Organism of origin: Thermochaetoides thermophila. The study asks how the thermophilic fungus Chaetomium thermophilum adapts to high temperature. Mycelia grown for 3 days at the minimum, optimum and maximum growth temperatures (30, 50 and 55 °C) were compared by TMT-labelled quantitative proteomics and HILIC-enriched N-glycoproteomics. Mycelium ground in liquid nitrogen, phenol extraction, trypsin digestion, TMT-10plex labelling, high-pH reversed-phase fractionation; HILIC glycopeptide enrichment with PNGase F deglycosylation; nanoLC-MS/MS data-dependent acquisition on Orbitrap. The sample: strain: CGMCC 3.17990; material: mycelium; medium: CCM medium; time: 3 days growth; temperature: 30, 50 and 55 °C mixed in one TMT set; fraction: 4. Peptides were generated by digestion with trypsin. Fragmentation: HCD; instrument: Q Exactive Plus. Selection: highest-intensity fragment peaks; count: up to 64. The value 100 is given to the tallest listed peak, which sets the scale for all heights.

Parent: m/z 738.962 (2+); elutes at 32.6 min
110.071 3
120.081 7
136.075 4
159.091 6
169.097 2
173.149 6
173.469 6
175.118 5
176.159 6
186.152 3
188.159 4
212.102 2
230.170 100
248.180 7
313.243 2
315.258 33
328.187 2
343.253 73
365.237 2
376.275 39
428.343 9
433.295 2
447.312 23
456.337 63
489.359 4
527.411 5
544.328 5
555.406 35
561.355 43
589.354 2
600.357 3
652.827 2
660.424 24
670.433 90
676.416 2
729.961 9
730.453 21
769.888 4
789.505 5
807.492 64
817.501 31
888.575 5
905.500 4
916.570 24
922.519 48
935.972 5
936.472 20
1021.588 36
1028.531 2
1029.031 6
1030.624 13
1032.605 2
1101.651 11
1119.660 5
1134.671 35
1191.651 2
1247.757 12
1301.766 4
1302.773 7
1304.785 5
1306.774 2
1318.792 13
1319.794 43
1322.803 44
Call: (+229.16)-LLVDFVNAK(+229.16) - confident, 99%
Molecular formula: C64[13C]8H119N13[15N]2O17
Monoisotopic mass: 1475.9117 Da
Intensity explained: 76%
Backbone bonds with an ion: 8 of 8
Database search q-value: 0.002
From protein: Dolichyl-diphosphooligosaccharide--protein glycosyltransferase subunit WBP1 (CTHT_0008130, G0RZZ1)
Specificity: one end was not made by the enzyme
Residues the ladder does not order: none
Ion assignments:
110.071 3 ?
120.081 7 immonium F
136.075 4 ?
159.091 6 ?
169.097 2 ?
173.149 6 ?
173.469 6 ?
175.118 5 ?
176.159 6 ?
186.152 3 ?
188.159 4 ?
212.102 2 ?
230.170 100 cleaved tag
248.180 7 ?
313.243 2 ?
315.258 33 a1
328.187 2 LVD internal
343.253 73 b1
365.237 2 ?
376.275 39 y1
428.343 9 a2
433.295 2 ?
447.312 23 y2
456.337 63 b2
489.359 4 ?
527.411 5 a3
544.328 5 y3-NH3
555.406 35 b3
561.355 43 y3
589.354 2 ?
600.357 3 ?
652.827 2 ?
660.424 24 y4
670.433 90 b4
676.416 2 ?
729.961 9 parent-H2O 2+
730.453 21 parent-NH3 2+
769.888 4 ?
789.505 5 a5
807.492 64 y5
817.501 31 b5
888.575 5 a6
905.500 4 y6-NH3
916.570 24 b6
922.519 48 y6
935.972 5 ?
936.472 20 ?
1021.588 36 y7
1028.531 2 ?
1029.031 6 ?
1030.624 13 ?
1032.605 2 ?
1101.651 11 b8
1119.660 5 ?
1134.671 35 y8
1191.651 2 ?
1247.757 12 ?
1301.766 4 ?
1302.773 7 ?
1304.785 5 ?
1306.774 2 ?
1318.792 13 ?
1319.794 43 ?
1322.803 44 ?